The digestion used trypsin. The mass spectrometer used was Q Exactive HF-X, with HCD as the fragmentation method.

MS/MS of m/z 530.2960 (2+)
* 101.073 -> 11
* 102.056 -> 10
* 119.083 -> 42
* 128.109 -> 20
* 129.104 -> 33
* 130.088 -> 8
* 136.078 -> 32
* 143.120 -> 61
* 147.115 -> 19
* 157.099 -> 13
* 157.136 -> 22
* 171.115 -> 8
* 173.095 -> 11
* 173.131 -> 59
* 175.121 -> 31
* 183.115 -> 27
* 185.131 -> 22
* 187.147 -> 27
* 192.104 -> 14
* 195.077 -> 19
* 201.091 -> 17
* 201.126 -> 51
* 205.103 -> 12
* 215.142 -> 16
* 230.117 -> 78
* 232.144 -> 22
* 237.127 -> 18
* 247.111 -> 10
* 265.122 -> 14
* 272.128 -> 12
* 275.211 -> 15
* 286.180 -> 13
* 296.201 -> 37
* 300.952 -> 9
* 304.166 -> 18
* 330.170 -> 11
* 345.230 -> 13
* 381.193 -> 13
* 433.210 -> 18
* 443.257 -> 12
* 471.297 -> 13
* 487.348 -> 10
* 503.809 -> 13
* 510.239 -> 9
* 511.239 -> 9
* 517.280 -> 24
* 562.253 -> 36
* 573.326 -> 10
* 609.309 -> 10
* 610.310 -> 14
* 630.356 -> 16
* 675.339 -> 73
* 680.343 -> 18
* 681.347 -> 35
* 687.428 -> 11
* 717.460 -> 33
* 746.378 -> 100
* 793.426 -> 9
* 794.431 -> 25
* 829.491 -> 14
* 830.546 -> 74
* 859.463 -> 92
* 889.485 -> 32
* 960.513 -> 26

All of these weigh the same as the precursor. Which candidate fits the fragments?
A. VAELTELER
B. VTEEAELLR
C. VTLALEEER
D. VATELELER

Option C: VTLALEEER.

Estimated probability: 0.99
Fragment matches: 175.12: y1, 304.17: y2, 433.21: y3, 562.25: y4, 675.34: y5, 746.38: y6, 859.46: y7, 960.51: y8, 201.13: b2, 183.12: b2-H2O, 296.20: b3-H2O, 173.13: a2, 286.18: int TLA, 102.06: Imm-E